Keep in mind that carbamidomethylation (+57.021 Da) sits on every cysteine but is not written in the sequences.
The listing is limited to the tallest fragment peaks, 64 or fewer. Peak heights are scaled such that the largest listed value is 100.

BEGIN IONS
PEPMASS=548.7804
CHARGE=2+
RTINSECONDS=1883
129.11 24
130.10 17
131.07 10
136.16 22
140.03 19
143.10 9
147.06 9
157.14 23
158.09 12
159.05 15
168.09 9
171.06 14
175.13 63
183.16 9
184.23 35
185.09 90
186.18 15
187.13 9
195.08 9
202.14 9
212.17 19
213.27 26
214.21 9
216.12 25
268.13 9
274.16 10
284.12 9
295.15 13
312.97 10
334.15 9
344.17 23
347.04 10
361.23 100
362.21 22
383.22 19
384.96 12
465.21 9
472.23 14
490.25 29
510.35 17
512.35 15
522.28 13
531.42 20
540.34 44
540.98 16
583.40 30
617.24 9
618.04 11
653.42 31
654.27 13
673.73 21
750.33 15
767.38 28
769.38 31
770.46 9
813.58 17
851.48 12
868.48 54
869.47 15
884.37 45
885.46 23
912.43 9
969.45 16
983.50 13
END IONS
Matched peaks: 175.13 (y1 +R); 383.22 (y3 +AH); 512.35 (y4 +E); 583.40 (y5 +A); 769.38 (y6 +W); 884.37 (y7 +D); 983.50 (y8 +V); 213.27 (b2 +IV); 157.14 (y1-H2O); 295.15 (y2-NH3); 195.08 (b2-H2O); 767.38 (b7-H2O); 185.09 (a2); 159.05 (imm W); 770.46 (y6 isotope); 885.46 (y7 isotope)
Best hit: IVDWAEAHR
Estimated probability: 99%
Mods: none
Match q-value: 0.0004
Protein match: Transcriptional regulator, CdaR family (MSMEI_4266, I7G509)
Position in protein: 138-146
Taxon: Mycolicibacterium smegmatis
Precursor neutral mass: 1095.546 Da

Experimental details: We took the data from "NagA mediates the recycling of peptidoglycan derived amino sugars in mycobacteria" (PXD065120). The sample originates from Mycolicibacterium smegmatis. Whole-cell proteomics of Mycobacterium smegmatis wild type and a nagA deletion mutant grown in 7H9 medium to mid-exponential phase. The study asks how loss of the GlcNAc-6-P deacetylase NagA changes cell wall related protein abundance. Recorded for this sample: material: whole cells; medium: Middlebrook 7H9; time: mid-exponential phase (OD600 0.8); genotype: wild type. Enzyme used for proteolysis: trypsin. Instrument for these spectra: Orbitrap Fusion. Expect fragment mass errors of up to 0.5 m/z.